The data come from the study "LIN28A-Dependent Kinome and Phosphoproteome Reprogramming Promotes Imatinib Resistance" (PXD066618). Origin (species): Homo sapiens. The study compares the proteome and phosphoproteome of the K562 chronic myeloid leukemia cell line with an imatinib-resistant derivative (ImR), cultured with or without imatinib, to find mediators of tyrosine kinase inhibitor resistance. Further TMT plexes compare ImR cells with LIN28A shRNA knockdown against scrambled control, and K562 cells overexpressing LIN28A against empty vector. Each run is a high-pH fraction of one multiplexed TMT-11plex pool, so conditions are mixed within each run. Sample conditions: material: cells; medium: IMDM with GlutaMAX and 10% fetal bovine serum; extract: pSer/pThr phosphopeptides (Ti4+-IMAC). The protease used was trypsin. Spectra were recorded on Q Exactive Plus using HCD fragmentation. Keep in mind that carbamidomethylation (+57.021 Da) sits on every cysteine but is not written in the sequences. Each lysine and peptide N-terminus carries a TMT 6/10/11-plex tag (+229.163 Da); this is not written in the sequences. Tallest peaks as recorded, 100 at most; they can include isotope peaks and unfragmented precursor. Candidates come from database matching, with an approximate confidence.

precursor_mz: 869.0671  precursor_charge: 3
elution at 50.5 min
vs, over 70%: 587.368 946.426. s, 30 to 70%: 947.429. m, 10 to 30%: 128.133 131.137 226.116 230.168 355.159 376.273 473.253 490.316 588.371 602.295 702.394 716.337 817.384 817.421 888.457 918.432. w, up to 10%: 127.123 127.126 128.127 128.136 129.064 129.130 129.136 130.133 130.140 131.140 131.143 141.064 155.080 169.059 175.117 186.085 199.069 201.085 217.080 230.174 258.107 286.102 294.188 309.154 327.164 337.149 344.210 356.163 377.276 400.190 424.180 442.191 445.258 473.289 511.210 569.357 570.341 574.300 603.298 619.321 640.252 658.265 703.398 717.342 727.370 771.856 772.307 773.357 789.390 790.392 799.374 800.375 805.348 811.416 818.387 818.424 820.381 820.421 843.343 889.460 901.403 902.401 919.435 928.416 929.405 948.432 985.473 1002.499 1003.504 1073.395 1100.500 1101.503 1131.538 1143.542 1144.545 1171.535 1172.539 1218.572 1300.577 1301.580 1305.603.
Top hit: NEENTEPGAESSENADDPNK (high, 99%)
Elemental formula: C99[13C]8H167N27[15N]2O46
Share of listed intensity explained: 89%
Bond coverage: 18 of 19
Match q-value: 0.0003
From protein: Matrin-3 (MATR3, P43243)
Taxon: Homo sapiens
Observed mass: 2604.179 Da
Order not shown by the fragments: P7-G8
Peak identities:
y1+ +K: 376.273
y2+ +N: 490.316
y3+ +P: 587.368
y3++: 294.188
y4+ +D: 702.394
y5+ +D: 817.421
y6+ +A: 888.457
y7+ +N: 1002.499
y8+ +E: 1131.538
y9+ +S: 1218.572
y10+ +S: 1305.603
b1+ +N: 344.210
b2+ +E: 473.253
b3+ +E: 602.295
b4+ +N: 716.337
b5+ +T: 817.384
b6+ +E: 946.426
b8+ +PG: 1100.500
b9+ +A: 1171.535
b10+ +E: 1300.577
y2-NH3+: 473.289
y3-H2O+: 569.357
y3-NH3+: 570.341
y7-NH3+: 985.473
b5-H2O+: 799.374
b6-H2O+: 928.416
b6-NH3+: 929.405
a2+: 445.258
a3+: 574.300
a5+: 789.390
a6+: 918.432
a9+: 1143.542
internal GA: 129.064
internal PG: 155.080
internal NA: 186.085
internal ES-H2O: 199.069
internal AE: 201.085
internal ES: 217.080
internal PGA: 226.116
internal GAE: 258.107
internal EPGA: 355.159
internal NTEP: 442.191
intact tag: 230.168
tag reporter: 127.123
tag reporter: 127.126
tag reporter: 128.127
tag reporter: 128.133
tag reporter: 128.136
tag reporter: 129.130
tag reporter: 129.136
tag reporter: 130.133
tag reporter: 130.140
tag reporter: 131.137
tag reporter: 131.140
tag reporter: 131.143
internal EPGA isotope: 356.163
y1+ isotope: 377.276
y3+ isotope: 588.371
b3+ isotope: 603.298
y4+ isotope: 703.398
b4+ isotope: 717.342
a5+ isotope: 790.392
b5-H2O+ isotope: 800.375
b5+ isotope: 818.387
y5+ isotope: 818.424
y6+ isotope: 889.460
a6+ isotope: 919.435
b6+ isotope: 947.429
b6+ 2nd isotope: 948.432
y7+ isotope: 1003.504
b8+ isotope: 1101.503
a9+ isotope: 1144.545
b9+ isotope: 1172.539
b10+ isotope: 1301.580